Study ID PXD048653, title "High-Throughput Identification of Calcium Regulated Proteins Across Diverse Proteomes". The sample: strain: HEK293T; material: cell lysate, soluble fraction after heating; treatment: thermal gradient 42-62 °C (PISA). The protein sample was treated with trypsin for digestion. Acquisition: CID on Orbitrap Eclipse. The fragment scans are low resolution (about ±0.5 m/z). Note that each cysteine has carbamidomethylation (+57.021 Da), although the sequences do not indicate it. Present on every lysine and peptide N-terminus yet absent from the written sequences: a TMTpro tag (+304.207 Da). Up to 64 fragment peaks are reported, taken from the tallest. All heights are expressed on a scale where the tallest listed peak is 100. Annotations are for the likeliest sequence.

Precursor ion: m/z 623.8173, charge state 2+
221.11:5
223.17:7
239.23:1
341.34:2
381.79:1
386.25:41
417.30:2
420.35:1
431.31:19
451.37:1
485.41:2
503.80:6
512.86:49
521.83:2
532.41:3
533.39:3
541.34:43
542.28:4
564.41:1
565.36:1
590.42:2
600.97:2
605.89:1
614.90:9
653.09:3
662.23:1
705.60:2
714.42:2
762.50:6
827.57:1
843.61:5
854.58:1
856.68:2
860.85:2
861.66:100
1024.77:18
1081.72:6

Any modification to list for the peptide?
No.

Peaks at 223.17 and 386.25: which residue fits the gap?
gap=163.08; residue=tyrosine (Y); residue mass=163.06

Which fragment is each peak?
| m/z | ion |
|---|---|
| 223.17 | y2 +GF |
| 386.25 | y3 +Y |
| 533.39 | b2 +DL |
| 705.60 | b4 +GD |
| 762.50 | b5 +G |
| 861.66 | b6 +V |
| 1024.77 | b7 +Y |
| 1081.72 | b8 +G |
| 843.61 | b6-18 |
| 614.90 | precursor-18^2+ |

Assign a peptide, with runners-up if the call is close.
1) DLGDGVYGF | 0.99

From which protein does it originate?
Filamin-A (FLNA, P21333), residues 532 to 540.